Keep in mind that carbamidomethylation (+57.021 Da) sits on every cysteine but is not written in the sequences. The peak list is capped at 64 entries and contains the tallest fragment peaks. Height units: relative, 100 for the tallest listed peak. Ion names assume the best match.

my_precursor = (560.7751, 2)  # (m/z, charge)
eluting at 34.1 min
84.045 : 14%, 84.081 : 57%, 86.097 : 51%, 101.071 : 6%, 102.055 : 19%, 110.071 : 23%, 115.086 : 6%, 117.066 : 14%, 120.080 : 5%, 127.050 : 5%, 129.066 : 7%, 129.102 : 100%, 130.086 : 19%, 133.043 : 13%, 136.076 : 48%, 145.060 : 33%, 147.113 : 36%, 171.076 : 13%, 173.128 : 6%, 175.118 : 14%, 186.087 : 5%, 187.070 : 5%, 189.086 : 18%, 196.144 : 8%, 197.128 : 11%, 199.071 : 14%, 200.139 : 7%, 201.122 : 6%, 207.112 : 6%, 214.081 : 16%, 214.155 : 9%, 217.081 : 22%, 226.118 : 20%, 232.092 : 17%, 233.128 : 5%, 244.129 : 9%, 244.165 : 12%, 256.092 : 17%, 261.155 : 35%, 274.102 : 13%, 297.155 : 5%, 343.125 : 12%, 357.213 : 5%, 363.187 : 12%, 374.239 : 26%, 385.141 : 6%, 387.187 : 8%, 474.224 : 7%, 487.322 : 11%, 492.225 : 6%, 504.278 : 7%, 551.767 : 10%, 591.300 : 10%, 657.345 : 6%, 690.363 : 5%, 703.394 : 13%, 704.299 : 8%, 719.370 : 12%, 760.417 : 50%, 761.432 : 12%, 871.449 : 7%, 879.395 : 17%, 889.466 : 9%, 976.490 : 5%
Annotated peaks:
y1 147.113
y2 261.155
y3 374.239
y4 487.322
y6 703.394
y7 760.417
y8 889.466
y9 976.490
b2 145.060
b3 232.092
y1-H2O 129.102
y1-NH3 130.086
y2-NH3 244.129
y3-NH3 357.213
y8-H2O 871.449
b2-H2O 127.050
b3-H2O 214.081
b4-H2O 343.125
a2 117.066
precursor-H2O 2+ 551.767
GSE-H2O internal 256.092
GSE internal 274.102
GSEI internal 387.187
imm. E-H2O 84.045
imm. K-NH3 84.081
imm. L/I 86.097
imm. E 102.055
Putative peptide: SGSEGSEILNK
Estimated probability: 90%
Next best: -
Formula: C45H77N13O20
Monoisotopic mass: 1119.5408 Da
Error: -4.6 ppm
From protein: Uncharacterized protein (MEDL_6485, A0A8S3Q6Z5)
Residues: 372-382
Organism: Mytilus edulis
Neutral mass: 1119.536 Da

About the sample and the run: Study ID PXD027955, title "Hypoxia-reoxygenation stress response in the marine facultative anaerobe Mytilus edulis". Sample origin: Mytilus edulis. The proteins had been digested by trypsin. Acquired on Q Exactive.